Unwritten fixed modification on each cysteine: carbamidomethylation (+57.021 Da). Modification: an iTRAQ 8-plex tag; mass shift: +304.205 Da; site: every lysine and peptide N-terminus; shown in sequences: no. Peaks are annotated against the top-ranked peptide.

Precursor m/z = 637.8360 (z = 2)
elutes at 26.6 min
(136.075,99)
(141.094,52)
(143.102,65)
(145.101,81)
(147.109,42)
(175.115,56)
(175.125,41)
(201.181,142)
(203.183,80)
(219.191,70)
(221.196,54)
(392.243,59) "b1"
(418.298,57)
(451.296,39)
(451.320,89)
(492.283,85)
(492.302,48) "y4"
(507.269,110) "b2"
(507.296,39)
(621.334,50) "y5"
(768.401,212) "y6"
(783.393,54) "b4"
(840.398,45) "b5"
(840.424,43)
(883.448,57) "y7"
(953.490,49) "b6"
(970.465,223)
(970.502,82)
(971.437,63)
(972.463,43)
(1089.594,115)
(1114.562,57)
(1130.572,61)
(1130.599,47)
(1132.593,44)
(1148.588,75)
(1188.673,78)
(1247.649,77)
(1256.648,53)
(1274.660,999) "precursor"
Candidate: SDFEGIFR (prob. 99%)
Molecular formula: C51[13C]7H87N14[15N]O17
Calculated mass: 1273.6610 Da
Share of listed intensity explained: 44%
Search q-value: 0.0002
Observed mass: 1273.657 Da
Order taken from the database: F7-R8

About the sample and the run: Derived from Arachis hypogaea. The sample was digested using trypsin. Instrument: TripleTOF 5600.